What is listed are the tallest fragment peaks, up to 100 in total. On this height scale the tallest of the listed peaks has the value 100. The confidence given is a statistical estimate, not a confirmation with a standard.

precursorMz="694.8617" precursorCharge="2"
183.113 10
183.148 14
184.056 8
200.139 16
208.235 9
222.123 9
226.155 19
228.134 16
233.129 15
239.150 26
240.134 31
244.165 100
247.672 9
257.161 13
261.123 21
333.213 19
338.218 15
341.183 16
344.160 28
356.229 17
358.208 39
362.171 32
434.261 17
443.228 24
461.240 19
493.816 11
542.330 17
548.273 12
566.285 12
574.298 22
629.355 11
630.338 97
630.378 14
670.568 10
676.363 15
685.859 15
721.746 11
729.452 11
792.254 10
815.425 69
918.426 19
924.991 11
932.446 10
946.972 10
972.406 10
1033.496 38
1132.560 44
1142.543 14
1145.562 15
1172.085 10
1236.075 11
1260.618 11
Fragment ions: {"y2 +PK": 244.165, "y3 +N": 358.208, "y5 +AI": 542.330, "y6 +S": 629.355, "y8 +DA": 815.425, "y9 +W(diox)": 1033.496, "y10 +V": 1132.560, "y11 +Q": 1260.618, "b2 +KQ": 257.161, "b3 +V": 356.229, "b4 +W(diox)": 574.298, "b8": 918.426, "b10 +IN": 1145.562, "y2-H2O": 226.155, "y3-NH3": 341.183, "b2-H2O": 239.150, "b2-NH3": 240.134, "b3-H2O": 338.218, "parent-H2O(2+)": 685.859, "internal QV-CO": 200.139, "internal QV": 228.134}
Potential peptides:
  KQVW(diox)DASAINPK, 90%
Modified residues: dioxidation on W4
Error: -0.5 ppm
Bond coverage: 9 of 11
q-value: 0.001
Precursor neutral mass: 1387.709 Da
Residues the ladder does not order: D5-A6, P11-K12

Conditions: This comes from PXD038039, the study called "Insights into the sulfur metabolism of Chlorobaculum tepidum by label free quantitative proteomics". The biological source of the sample is Chlorobaculum tepidum TLS. Sample conditions: material: whole cell lysate; time: 40 hours post incubation. The sample was digested using trypsin. Note that fragmentation was by HCD.